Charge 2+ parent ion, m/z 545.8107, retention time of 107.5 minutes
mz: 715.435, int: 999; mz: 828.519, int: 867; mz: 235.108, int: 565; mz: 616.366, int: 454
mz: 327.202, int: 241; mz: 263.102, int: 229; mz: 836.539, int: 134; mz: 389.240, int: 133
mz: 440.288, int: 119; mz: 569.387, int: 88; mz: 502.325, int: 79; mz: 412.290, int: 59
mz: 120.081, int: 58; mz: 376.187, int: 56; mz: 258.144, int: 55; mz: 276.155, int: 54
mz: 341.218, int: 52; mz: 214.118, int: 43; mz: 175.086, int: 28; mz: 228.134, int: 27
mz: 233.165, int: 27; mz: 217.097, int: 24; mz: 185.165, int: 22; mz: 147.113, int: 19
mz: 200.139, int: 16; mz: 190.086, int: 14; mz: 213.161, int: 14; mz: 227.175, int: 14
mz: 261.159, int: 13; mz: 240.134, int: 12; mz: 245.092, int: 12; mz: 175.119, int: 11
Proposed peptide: DFLVNLLEK
Assignment confidence: 99%
Formula: C51H83N11O15; Calculated monoisotopic mass: 1089.6070 Da; Error: -0.2 ppm; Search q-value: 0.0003; Neutral mass: 1089.607 Da; Residues whose order the peaks leave open: D1-F2
Explained peaks:
F immonium 120.081
y1 147.113
int LV-CO 185.165
int NL-CO 200.139
int LV 213.161
int VN 214.118
int LL 227.175
int NL 228.134
int FL-CO 233.165
a2 235.108
b2-H2O 245.092
y2-H2O 258.144
int FL 261.159
b2 263.102
y2 276.155
int LVN 327.202
int NLL 341.218
b3 376.187
y3 389.240
int LVNL 440.288
y4 502.325
y5 616.366
y6 715.435
y7 828.519

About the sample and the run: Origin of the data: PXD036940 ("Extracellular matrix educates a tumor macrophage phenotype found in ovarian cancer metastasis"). Sampled organism(s): Homo sapiens. Experimental condition: clinical group: ovarian cancer metastasis; extract: ECM enrichment, urea solubilization, trypsin digest. The enzyme used for digestion was trypsin. Which instrument? Q Exactive.